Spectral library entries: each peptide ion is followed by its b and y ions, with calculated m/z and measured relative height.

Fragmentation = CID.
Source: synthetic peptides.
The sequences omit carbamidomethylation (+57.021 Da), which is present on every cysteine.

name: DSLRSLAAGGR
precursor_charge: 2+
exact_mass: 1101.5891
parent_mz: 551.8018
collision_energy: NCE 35
mz: [494.288, 631.352, 431.236, 464.746, 472.251, 743.405, 814.442, 928.485, 360.199, 450.772, 544.320, 175.119, 272.664, 289.162, 394.230, 672.367, 871.463]
intensity: [100, 13, 5, 4, 4, 4, 4, 4, 3, 3, 3, 2, 2, 2, 2, 2, 2]
ann: ["y(10)++", "y(7)", "y(5)", "b(10)++", "b(4)", "b(7)", "b(8)", "b(10)", "y(4)", "y(9)++", "y(6)", "y(1)", "y(6)++", "y(3)", "y(8)++", "b(6)", "b(9)"]

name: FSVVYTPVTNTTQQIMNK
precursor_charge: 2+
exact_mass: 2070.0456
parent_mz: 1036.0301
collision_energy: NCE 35
mz: [1374.705, 1475.752, 1638.816, 1178.583, 1077.536, 1679.864, 697.356, 687.856, 869.446, 392.196, 633.339, 738.380, 862.445, 893.477, 963.493, 994.524, 433.245, 505.280, 761.397, 819.911, 1566.780, 1810.904, 596.308, 918.980, 1277.652, 1438.721, 1737.884, 1924.947, 962.496, 1108.567, 1209.615]
intensity: [100, 39, 16, 14, 8, 8, 6, 5, 5, 4, 4, 4, 4, 4, 4, 4, 3, 3, 3, 3, 3, 3, 2, 2, 2, 2, 2, 2, 1, 1, 1]
ann: ["y(12)", "y(13)", "y(14)", "y(10)", "y(9)", "b(15)", "b(6)", "y(12)++", "y(15)++", "y(3)", "y(5)", "y(13)++", "y(7)", "b(8)", "y(8)", "b(9)", "b(4)", "y(4)", "y(6)", "y(14)++", "b(14)", "b(16)", "b(5)", "y(16)++", "y(11)", "b(13)", "y(15)", "b(17)", "y(17)++", "b(10)", "b(11)"]

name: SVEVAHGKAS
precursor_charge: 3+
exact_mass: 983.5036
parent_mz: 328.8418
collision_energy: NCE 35
mz: [399.709, 187.108, 449.243, 285.653, 335.188]
intensity: [100, 10, 3, 1, 1]
ann: ["y(8)++", "b(2)", "y(9)++", "y(6)++", "y(7)++"]

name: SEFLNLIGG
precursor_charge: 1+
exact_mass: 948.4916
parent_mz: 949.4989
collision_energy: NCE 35
mz: [817.445, 704.361, 874.467, 733.424, 591.277, 364.150]
intensity: [100, 63, 21, 6, 5, 3]
ann: ["b(7)", "b(6)", "b(8)", "y(7)", "b(5)", "b(3)"]

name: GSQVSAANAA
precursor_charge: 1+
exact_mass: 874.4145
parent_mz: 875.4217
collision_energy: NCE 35
mz: [786.374, 715.337, 601.294, 504.241, 530.257, 603.310, 731.368, 417.209, 459.220]
intensity: [100, 20, 19, 7, 7, 3, 3, 2, 2]
ann: ["b(9)", "b(8)", "b(7)", "y(6)", "b(6)", "y(7)", "y(8)", "y(5)", "b(5)"]

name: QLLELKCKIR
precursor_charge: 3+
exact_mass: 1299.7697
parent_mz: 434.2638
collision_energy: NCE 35
mz: [409.257, 530.321, 416.298, 288.668]
intensity: [100, 62, 25, 12]
ann: ["y(6)++", "y(8)++", "y(3)", "y(4)++"]

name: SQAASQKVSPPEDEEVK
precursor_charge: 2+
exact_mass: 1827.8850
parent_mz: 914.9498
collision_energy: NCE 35
mz: [942.441, 1029.474, 887.458, 800.426, 1128.542, 736.367, 1325.633, 1256.637, 807.404, 504.266, 701.358, 573.263, 845.389, 1583.718, 619.293, 841.897, 871.434, 792.363, 1471.728, 1210.606, 358.172, 771.886, 1454.676, 748.336, 287.135, 692.851, 1384.695, 1542.765, 1682.787, 375.224, 445.204, 663.320, 984.511, 1613.802, 727.842]
intensity: [100, 86, 75, 48, 43, 29, 23, 18, 17, 14, 12, 10, 10, 10, 9, 9, 9, 8, 8, 6, 5, 5, 5, 4, 3, 3, 3, 3, 3, 2, 2, 2, 2, 2, 1]
ann: ["y(8)", "y(9)", "b(9)", "b(8)", "y(10)", "y(13)++", "b(13)", "y(11)", "y(15)++", "y(4)", "b(7)", "b(6)", "y(7)", "b(15)", "y(5)", "b(16)++", "y(16)++", "b(15)++", "y(13)", "b(12)", "b(4)", "y(14)++", "b(14)", "y(6)", "b(3)", "y(12)++", "y(12)", "y(14)", "b(16)", "y(3)", "b(5)", "b(13)++", "b(10)", "y(15)", "b(14)++"]

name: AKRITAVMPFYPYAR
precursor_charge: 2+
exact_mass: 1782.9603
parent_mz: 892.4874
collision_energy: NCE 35
mz: [913.457, 1428.734, 1044.497, 1278.703, 1315.650, 871.518, 792.921, 1214.603, 1143.566, 1609.856, 740.478, 506.272, 1115.639, 356.240, 669.336, 641.409, 639.855, 856.969, 805.432, 409.219, 688.381, 816.404, 968.571, 1538.819, 469.325, 607.805, 558.323, 484.789, 570.372, 714.871, 769.913, 436.263, 1584.836]
intensity: [100, 81, 80, 78, 66, 64, 58, 45, 44, 33, 28, 24, 24, 16, 14, 11, 10, 8, 7, 6, 6, 6, 6, 6, 5, 5, 4, 3, 2, 2, 2, 1, 1]
ann: ["y(7)", "y(12)", "y(8)", "b(11)", "y(11)", "b(8)", "y(13)++", "y(10)", "y(9)", "b(14)", "b(7)", "y(4)", "b(10)", "b(3)", "y(5)", "b(6)", "b(11)++", "y(14)++", "b(14)++", "y(3)", "b(12)++", "y(6)", "b(9)", "b(13)", "b(4)", "y(10)++", "b(10)++", "b(9)++", "b(5)", "y(12)++", "b(13)++", "b(8)++", "y(13)"]

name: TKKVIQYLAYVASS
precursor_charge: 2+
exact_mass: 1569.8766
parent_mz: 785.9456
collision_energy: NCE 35
mz: [689.908, 733.424, 654.390, 1045.641, 974.603, 698.456, 1208.704, 604.856, 861.519, 570.397, 710.372, 1307.772, 526.251, 597.288, 1001.494, 873.435, 457.313, 1341.741, 363.187, 523.324, 671.374, 1114.578, 1378.809, 264.119, 735.422, 230.150, 358.245]
intensity: [100, 86, 43, 26, 21, 20, 20, 18, 17, 12, 10, 10, 8, 7, 7, 6, 4, 4, 3, 3, 3, 3, 3, 2, 2, 1, 1]
ann: ["b(12)++", "b(13)++", "b(11)++", "b(9)", "b(8)", "b(6)", "b(10)", "b(10)++", "b(7)", "b(5)", "y(7)", "b(11)", "y(5)", "y(6)", "y(9)", "y(8)", "b(4)", "y(12)", "y(4)", "b(9)++", "y(12)++", "y(10)", "b(12)", "y(3)", "y(13)++", "b(2)", "b(3)"]